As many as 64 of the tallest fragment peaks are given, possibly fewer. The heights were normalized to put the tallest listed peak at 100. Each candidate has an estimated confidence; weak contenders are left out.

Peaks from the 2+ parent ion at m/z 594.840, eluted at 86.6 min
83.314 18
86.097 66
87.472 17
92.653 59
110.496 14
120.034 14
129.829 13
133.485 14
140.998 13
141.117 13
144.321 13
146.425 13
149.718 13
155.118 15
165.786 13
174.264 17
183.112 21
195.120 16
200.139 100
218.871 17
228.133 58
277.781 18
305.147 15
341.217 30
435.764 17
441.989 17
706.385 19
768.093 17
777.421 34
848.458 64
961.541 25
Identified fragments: 86.097 is imm. L/I, 200.139 is a2, 228.133 is b2, 341.217 is b3, 706.385 is y6, 777.421 is y7, 848.458 is y8, 961.541 is y9
Top hit: NILAAASPYIR (90%)
Elemental formula: C54H89N15O15
Monoisotopic mass: 1187.6663 Da
Cleavages seen: 4 of 10
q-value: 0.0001
Source protein: Gigaxonin (GAN, A0A671XRK4)
Protein positions: 51-61
Neutral mass: 1187.665 Da
Order taken from the database: N1-I2, A6-R11

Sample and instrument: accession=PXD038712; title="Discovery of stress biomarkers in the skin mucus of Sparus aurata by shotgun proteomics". Organism of origin: Sparus aurata. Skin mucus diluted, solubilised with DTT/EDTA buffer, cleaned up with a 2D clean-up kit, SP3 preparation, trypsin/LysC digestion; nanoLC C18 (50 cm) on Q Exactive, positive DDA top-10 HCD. The sample: material: skin mucus; treatment: hypoxia. For digestion, trypsin was used. The mass spectrometer used for acquisition was Q Exactive.